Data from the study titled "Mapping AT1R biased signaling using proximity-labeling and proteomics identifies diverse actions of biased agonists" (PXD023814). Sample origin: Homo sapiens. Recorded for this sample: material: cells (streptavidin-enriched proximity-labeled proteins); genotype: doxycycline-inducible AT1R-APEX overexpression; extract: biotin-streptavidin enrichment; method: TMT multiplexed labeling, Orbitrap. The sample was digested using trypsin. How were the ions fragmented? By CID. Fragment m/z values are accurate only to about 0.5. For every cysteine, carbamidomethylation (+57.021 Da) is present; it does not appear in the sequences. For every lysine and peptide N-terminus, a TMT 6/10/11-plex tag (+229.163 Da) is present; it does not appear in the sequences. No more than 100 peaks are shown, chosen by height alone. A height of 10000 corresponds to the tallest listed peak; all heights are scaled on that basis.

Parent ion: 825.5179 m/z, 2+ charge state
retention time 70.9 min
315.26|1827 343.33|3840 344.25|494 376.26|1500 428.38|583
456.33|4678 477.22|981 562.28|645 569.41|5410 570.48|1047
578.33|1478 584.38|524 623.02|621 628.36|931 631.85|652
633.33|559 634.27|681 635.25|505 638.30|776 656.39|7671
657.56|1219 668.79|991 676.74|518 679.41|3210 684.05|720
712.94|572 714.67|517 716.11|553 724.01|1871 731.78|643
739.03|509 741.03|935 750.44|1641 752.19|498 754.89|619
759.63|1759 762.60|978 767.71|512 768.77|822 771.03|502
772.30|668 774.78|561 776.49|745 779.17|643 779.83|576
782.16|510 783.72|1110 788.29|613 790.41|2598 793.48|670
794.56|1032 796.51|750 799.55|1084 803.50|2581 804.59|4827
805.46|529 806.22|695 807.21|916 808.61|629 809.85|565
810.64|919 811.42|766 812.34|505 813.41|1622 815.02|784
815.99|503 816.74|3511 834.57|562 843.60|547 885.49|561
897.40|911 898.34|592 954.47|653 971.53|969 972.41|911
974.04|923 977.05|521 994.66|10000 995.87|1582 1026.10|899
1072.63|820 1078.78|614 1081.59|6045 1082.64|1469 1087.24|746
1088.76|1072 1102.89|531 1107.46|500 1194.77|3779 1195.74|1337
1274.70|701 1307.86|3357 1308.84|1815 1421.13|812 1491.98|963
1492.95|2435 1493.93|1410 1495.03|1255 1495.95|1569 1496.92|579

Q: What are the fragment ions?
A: y7 = 994.66 | b4 = 656.39 | y8 = 1081.59 | b3 = 569.41 | b2 = 456.33 | b1 = 343.33 | y9 = 1194.77 | p-H2O 2+ = 816.74 | y10 = 1307.86 | y4 = 679.41 | a1 = 315.26 | y10 M+1 = 1308.84 | y5 = 750.44 | y1 = 376.26 | y3 = 578.33 | y8 M+1 = 1082.64 | y9 M+1 = 1195.74 | b4 M+1 = 657.56 | b3 M+1 = 570.48 | y2 = 477.22 | b7 = 971.53 | a4 = 628.36 | y6 = 897.40 | b8 = 1072.63 | b10 = 1274.70 | y6 M+1 = 898.34 | a2 = 428.38

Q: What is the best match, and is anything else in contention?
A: IILSPFATTTK - very strong, 99%

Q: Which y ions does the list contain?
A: y1, y2, y3, y4, y5, y6, y7, y8, y9 and y10.

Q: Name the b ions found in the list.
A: b1, b2, b3, b4, b7, b8 and b10.